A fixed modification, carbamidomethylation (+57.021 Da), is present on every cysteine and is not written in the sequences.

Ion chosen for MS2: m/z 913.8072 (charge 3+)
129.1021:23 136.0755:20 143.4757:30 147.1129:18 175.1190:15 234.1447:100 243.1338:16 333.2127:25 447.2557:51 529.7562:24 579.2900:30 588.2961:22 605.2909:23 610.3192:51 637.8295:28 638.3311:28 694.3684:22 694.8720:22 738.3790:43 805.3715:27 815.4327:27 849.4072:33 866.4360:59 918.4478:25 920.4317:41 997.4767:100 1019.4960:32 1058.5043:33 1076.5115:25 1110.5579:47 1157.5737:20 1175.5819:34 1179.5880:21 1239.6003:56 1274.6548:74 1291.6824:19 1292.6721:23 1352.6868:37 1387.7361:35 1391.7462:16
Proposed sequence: YYHNNILGTVVLLELMQQYNVSK [high]
Modified residues: none; Molecular formula: C125H195N31O36S; Matched intensity: 82%; Bonds covered: 15 of 22; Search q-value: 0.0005; Precursor neutral mass: 2738.400 Da
Assigned peaks: y1 at 147.11; y2 at 234.14; y3 at 333.21; y4 at 447.26; y5 at 610.32; y6 at 738.38; y7 at 866.44; y8 at 997.48; y9 at 1110.56; y10 at 1239.60; y11 at 1352.69; b7 at 918.45; b9 at 1076.51; b10 at 1175.58; b10^2 at 588.30; b11 at 1274.65; b11^2 at 637.83; b12 at 1387.74; b12^2 at 694.37; b14^2 at 815.43; y1-18 at 129.10; y7-17 at 849.41; b9-18 at 1058.50; b9-18^2 at 529.76; b10-18 at 1157.57; b10-18^2 at 579.29; internal-LE at 243.13; Imm-Y at 136.08; b11^2 M+1 at 638.33; b12^2 M+1 at 694.87

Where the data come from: Proteins were subjected to digestion with trypsin. Measurements were performed with Orbitrap Ascend as the instrument.